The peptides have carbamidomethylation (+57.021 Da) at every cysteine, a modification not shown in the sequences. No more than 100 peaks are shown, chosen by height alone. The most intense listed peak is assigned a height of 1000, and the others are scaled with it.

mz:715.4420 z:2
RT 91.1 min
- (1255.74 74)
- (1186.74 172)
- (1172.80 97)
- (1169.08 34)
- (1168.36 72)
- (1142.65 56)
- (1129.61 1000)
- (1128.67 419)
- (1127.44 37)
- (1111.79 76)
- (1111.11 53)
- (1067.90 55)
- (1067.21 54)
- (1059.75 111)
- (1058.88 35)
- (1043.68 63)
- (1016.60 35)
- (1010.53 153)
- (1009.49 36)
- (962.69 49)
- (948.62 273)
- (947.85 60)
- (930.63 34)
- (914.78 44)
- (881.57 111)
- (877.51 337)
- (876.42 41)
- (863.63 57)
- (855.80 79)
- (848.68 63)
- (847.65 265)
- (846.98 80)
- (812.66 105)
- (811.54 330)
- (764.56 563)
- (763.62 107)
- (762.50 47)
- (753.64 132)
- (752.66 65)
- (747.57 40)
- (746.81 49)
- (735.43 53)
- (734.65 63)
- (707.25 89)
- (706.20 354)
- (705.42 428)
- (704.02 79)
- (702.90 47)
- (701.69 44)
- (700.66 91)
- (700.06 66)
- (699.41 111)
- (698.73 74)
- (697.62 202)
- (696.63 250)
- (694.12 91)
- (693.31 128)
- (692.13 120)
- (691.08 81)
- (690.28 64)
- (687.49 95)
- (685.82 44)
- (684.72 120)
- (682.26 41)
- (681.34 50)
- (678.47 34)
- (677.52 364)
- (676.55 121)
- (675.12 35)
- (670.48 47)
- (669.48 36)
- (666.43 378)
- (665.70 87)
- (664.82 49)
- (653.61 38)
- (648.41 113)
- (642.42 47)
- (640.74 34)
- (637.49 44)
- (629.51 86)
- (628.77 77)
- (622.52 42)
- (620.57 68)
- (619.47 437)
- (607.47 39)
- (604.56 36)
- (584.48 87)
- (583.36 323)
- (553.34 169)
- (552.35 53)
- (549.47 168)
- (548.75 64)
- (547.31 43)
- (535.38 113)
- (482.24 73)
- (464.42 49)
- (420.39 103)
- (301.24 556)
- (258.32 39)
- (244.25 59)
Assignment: YGVVSIVNIIKPK
Probability: 80%
Precursor neutral mass: 1428.869 Da
What each peak is: 244.25 = y2; 619.47 = b6; 620.57 = b6 M+1; 811.54 = y7; 812.66 = y7 M+1; 1186.74 = b11

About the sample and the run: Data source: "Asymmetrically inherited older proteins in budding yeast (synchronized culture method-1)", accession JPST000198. Sample organism: Saccharomyces cerevisiae. Sample conditions: material: daughter cells; treatment: alpha-factor synchronization; time: one cell cycle after G1 release; fraction: fraction 10. Proteins were cut into peptides with trypsin. The experiment used LTQ Orbitrap as its mass spectrometer. Fragment masses are of low resolution, good to about 0.5 m/z.